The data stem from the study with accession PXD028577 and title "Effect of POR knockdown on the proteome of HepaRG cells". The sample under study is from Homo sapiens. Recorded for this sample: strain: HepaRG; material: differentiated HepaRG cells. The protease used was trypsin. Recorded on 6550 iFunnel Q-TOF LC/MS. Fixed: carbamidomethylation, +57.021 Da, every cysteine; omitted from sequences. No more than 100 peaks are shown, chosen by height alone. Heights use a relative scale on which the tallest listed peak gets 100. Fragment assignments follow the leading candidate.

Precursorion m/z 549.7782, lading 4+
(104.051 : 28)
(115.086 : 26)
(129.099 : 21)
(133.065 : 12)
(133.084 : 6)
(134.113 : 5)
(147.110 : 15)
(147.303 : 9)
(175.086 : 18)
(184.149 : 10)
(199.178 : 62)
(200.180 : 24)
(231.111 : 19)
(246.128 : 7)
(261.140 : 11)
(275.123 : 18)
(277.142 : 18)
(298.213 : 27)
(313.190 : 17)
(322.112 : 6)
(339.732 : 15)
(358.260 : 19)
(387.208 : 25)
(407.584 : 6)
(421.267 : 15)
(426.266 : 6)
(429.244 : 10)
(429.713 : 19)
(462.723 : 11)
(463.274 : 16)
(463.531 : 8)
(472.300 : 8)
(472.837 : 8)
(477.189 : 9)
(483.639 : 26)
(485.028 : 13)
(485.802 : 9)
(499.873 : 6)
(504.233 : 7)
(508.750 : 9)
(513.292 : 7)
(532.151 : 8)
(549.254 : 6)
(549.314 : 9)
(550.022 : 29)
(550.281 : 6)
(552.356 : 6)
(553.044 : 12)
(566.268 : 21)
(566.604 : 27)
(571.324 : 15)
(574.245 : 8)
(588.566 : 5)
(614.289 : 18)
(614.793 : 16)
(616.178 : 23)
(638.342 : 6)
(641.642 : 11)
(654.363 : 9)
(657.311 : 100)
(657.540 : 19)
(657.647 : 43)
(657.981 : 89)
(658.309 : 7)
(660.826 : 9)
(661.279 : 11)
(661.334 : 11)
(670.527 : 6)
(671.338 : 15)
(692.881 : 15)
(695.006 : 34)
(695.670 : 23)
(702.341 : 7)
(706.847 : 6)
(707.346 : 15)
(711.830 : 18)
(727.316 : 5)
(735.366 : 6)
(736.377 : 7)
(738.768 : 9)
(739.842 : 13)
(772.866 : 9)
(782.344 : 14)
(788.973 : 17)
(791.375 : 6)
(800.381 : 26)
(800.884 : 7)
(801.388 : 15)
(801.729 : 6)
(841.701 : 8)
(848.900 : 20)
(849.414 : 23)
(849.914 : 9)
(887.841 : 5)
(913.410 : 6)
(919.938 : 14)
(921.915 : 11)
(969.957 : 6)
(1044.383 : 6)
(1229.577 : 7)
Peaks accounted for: no assignments
Best hit: no peptide assigned